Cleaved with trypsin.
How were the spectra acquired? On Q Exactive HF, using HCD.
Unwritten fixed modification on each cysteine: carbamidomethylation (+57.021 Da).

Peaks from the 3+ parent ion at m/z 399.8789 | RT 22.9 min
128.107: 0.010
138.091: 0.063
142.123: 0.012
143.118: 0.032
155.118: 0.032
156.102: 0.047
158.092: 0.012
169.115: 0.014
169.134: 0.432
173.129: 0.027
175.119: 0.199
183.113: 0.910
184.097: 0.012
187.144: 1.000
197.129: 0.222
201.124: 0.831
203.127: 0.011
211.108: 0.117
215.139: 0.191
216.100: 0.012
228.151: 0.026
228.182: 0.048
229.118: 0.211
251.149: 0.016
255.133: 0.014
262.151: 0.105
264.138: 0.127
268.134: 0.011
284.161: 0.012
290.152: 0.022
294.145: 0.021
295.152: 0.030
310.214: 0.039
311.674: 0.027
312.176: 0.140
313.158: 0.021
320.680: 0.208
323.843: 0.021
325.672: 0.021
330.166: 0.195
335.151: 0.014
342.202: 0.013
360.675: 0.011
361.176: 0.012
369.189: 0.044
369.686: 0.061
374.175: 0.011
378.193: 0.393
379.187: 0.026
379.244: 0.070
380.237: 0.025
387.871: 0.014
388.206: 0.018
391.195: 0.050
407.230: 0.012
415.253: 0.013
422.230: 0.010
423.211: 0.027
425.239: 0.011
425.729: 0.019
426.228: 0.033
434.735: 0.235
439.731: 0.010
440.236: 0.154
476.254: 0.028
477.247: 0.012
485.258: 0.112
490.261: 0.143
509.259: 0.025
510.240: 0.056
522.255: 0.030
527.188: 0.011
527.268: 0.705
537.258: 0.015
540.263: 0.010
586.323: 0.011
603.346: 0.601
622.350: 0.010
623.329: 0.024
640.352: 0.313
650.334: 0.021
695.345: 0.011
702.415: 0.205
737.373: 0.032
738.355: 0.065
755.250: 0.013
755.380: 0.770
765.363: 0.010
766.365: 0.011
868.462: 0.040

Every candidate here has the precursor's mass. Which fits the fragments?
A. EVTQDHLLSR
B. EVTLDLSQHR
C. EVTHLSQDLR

B; EVTLDLSQHR.

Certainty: 99%
Interpreted peaks: int TL-CO = 187.144, a2 = 201.124, y6 = 755.380, y4 = 527.268, y6 2+ = 378.193, y5 = 640.352, y7 2+ = 434.735, int TL-H2O = 197.129, b2 = 229.118, y5 2+ = 320.680, y1 = 175.119, b3 = 330.166, int TL = 215.139, y3 = 440.236, y2 = 312.176, y4 2+ = 264.138, b2-H2O = 211.108, y8 2+ = 485.258, y6-NH3 = 738.355, y4-NH3 = 510.240, y6-H2O 2+ = 369.189, y7 = 868.462, y6-H2O = 737.373, y2-NH3 = 295.152, y8-H2O 2+ = 476.254, y3-NH3 = 423.211, y5-H2O 2+ = 311.674, y4-H2O = 509.259, y5-NH3 = 623.329, y8 3+ = 323.843, y7-H2O 2+ = 425.729, y4-H2O 2+ = 255.133, int LDL = 342.202, y1-NH3 = 158.092, int SQ = 216.100, b4-H2O = 425.239, b5-H2O = 540.263